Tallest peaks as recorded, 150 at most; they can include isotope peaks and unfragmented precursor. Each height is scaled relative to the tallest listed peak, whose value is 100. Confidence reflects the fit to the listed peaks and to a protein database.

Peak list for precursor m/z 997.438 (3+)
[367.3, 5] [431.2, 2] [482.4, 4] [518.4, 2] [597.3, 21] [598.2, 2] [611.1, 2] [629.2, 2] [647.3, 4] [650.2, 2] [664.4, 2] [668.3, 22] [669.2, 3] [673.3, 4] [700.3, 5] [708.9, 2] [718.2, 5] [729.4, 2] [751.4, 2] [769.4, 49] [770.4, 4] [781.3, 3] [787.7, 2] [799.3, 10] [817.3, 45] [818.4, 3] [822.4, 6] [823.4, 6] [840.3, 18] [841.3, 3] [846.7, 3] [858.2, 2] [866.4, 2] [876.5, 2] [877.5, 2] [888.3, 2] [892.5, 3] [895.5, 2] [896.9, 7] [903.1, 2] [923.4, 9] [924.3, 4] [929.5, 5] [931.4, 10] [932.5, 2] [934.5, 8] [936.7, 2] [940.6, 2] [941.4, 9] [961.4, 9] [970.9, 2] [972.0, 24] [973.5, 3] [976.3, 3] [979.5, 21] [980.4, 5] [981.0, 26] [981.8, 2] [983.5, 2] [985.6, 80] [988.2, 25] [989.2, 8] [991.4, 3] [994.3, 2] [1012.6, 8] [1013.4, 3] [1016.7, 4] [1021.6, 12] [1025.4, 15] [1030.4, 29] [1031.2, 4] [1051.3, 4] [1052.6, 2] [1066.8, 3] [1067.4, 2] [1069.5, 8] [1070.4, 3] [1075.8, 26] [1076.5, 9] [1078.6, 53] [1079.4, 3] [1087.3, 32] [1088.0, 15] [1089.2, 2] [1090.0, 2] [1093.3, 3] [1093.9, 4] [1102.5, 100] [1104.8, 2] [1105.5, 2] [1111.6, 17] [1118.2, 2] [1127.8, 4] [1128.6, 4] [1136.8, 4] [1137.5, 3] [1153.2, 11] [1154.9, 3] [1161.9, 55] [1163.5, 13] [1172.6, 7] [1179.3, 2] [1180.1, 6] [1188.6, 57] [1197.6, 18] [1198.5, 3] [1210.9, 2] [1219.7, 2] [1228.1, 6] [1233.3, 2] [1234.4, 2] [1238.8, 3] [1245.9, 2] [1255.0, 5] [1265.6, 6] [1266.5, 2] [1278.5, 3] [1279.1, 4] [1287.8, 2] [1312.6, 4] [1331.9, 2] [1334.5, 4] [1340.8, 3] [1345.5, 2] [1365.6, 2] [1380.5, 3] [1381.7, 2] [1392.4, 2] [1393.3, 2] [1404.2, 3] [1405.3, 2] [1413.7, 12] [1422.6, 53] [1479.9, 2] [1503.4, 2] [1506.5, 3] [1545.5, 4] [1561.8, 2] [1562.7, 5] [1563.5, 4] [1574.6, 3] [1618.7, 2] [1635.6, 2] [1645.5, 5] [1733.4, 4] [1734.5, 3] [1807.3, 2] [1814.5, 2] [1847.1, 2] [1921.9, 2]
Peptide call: VSTETEAVNVNDDEAAFEGATATADDGYK
Certainty: 99%
Chemical formula: C124H188N32O54; Calculated monoisotopic mass: 2989.2949 Da; Intensity explained: 65%; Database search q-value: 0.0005; Protein: Listeria/Bacterioides repeat-containing protein (SAMN02745229_03511, A0A1M6DFM6); Protein positions: 262-290; Precursor neutral mass: 2989.292 Da; Stretches of unproven order: V1-T5, V10-D12, D13-A15, A16-E18, G19-A20, G27-Y28
Matched peaks: 367.3 y3, 518.4 b5, 597.3 y5, 598.2 y5 iso1, 647.3 b6, 668.3 y6, 669.2 y6 iso1, 708.9 y14^2, 718.2 b7, 751.4 y7-H2O, 769.4 y7, 770.4 y7 iso1, 799.3 b8-H2O, 817.3 b8, 818.4 b8 iso1, 822.4 y8-H2O, 840.3 y8, 841.3 y8 iso1, 866.4 y17^2, 923.4 y9-H2O, 924.3 y9-H2O iso1, 931.4 b9, 932.5 b9 iso1, 941.4 y9, 961.4 b18^2, 972.0 y19-H2O^2, 981.0 y19^2 or b19-H2O^2, 1012.6 y10 or b10-H2O, 1021.6 y20-H2O^2, 1025.4 b20^2, 1030.4 b10 or y20^2, 1069.5 y11, 1070.4 y11 iso1, 1075.8 b21^2, 1078.6 y21-H2O^2, 1087.3 y21^2, 1102.5 b22-H2O^2, 1111.6 b22^2, 1153.2 b23-H2O^2, 1161.9 b23^2, 1163.5 y23-H2O^2, 1172.6 y23^2, 1188.6 b24-H2O^2, 1197.6 b24^2, 1413.7 b28-H2O^2, 1422.6 b28^2, 1574.6 b15, 1921.9 b18

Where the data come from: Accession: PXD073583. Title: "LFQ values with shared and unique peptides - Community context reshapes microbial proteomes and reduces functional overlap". Conditions of this sample: medium: YCFA medium. Protease used: trypsin. Fragmented using CID. Fragment m/z values are accurate only to about 0.5.